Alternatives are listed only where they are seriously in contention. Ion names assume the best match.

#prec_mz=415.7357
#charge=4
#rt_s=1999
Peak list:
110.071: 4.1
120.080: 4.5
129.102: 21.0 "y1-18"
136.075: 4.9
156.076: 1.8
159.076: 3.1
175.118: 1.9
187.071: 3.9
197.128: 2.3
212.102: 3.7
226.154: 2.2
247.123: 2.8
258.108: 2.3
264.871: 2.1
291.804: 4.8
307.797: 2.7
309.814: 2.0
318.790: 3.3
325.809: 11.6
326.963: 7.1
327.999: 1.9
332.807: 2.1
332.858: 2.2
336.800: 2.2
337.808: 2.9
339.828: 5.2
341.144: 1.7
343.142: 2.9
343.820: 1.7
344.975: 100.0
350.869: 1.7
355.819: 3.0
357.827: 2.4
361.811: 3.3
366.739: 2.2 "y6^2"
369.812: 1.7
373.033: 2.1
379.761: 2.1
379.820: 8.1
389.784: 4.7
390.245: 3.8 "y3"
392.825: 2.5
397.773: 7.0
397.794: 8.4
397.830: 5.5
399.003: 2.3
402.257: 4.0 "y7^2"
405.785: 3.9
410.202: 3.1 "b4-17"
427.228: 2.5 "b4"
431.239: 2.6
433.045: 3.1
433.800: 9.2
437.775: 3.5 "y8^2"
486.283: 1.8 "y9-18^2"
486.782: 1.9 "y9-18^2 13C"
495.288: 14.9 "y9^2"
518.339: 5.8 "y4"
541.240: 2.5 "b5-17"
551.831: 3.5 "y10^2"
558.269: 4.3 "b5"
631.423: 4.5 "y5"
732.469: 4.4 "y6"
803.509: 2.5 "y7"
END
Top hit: SKPNMIDAATLKSRK
Reliability: near certain, 99%
Chemical formula: C70H126N22O22S
Monoisotopic mass: 1658.9138 Da
Bond coverage: 9 of 14
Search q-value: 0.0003
Organism: Homo sapiens
Observed mass: 1658.914 Da
Residues whose order the peaks leave open: S1-N4, S13-K15

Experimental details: The specimen is from Homo sapiens. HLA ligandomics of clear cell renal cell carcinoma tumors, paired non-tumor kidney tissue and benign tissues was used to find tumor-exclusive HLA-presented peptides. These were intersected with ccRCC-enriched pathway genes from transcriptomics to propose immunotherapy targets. Sample details: material: tumor tissue; clinical group: clear cell renal cell carcinoma; extract: HLA class II peptides (Tü39 and L243 immunoprecipitation). The peptides were analyzed without enzymatic digestion. The spectra come from LTQ Orbitrap, and fragmentation was by HCD.